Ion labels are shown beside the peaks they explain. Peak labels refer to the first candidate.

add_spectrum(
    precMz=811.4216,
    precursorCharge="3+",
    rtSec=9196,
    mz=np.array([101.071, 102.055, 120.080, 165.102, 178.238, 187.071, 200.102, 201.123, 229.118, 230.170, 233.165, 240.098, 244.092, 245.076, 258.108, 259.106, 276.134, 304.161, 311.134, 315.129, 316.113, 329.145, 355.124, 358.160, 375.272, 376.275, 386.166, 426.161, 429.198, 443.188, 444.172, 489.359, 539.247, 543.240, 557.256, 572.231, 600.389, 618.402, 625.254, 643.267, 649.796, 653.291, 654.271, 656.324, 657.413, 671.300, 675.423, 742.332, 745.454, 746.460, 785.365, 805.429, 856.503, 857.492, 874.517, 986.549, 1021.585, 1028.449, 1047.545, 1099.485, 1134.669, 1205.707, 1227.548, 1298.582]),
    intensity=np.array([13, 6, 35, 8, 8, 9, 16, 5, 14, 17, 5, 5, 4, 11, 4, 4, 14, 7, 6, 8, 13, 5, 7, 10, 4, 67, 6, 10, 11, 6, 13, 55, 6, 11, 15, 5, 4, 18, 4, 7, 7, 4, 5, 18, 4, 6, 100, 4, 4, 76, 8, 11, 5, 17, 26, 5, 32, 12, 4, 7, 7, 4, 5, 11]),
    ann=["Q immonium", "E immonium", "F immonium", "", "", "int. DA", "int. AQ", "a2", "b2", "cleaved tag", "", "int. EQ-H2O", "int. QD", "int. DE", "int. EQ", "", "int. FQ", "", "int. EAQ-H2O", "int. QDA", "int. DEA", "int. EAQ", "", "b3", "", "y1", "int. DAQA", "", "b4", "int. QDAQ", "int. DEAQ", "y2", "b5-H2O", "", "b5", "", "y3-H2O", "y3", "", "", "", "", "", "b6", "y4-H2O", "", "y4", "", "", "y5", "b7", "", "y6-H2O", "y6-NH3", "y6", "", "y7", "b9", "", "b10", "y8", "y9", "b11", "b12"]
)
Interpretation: IDEAQVEQDAQALFQAGELK[+229.1629], very high, 99%
Modified residues: a TMT 6/10/11-plex tag on K20 | Calculated monoisotopic mass: 2431.2434 Da | Error: -0.2 ppm | Intensity explained: 85% | Backbone bonds with an ion: 17 of 19 | Protein match: Annexin (ANXA5, A0ABI7XV86)

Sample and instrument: Biological source: Felis catus. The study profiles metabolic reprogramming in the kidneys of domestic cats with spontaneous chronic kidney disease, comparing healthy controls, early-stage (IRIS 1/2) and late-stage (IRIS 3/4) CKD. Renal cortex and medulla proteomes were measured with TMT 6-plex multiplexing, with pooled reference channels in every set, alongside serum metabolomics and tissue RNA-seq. Sample details: material: kidney cortex. Digestion: trypsin. What were the spectra measured on? Orbitrap Fusion Lumos.